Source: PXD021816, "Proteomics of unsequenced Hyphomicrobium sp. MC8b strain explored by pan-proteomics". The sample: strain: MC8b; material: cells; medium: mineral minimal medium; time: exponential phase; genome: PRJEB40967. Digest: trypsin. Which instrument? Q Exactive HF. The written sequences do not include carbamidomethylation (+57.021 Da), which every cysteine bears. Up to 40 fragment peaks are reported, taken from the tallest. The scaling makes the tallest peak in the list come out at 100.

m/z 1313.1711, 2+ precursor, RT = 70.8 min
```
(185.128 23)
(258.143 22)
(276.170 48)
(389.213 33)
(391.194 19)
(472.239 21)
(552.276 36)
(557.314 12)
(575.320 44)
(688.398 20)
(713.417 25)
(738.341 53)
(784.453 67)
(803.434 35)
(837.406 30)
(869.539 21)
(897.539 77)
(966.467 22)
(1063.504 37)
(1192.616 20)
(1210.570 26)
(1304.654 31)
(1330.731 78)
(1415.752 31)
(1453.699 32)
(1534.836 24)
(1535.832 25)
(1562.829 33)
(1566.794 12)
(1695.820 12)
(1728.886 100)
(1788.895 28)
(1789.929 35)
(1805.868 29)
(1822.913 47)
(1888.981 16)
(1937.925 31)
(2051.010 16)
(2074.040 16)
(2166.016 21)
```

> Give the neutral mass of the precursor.
By the relation M = (m/z − 1.00728) × 2, M is 2624.328 Da.

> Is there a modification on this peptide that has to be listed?
The answer is no.

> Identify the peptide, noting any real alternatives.
AIFKDIDQQLSRFPEVGEYNQK, very strong

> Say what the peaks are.
185.128 b2 | 258.143 y2-NH3 | 276.170 FK internal | 389.213 y3 | 391.194 FKD internal | 472.239 KDID internal | 552.276 y4 | 557.314 b5-H2O | 575.320 b5 | 688.398 b6 | 738.341 y6 | 803.434 b7 | 837.406 y7 | 1063.504 y9 | 1210.570 y10 | 1304.654 p-NH3++ | 1415.752 b12 | 1453.699 y12 | 1534.836 a13 | 1535.832 a13 M+1 | 1562.829 b13 | 1566.794 y13 | 1805.868 y15-NH3 | 1822.913 y15 | 1937.925 y16 | 2051.010 y17 | 2074.040 b18 | 2166.016 y18

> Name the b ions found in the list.
b2, b5, b6, b7, b12, b13 and b18.

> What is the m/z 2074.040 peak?
Ion b18 is the peak at m/z 2074.040: the first 18 residues (AIFKDIDQQLSRFPEVGE), charge 1+.

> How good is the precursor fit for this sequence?
The calculated m/z is 1313.1690, so the error is +1.6 ppm.

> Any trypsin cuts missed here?
Cleavage was missed after K4 and R12, for a total of 2.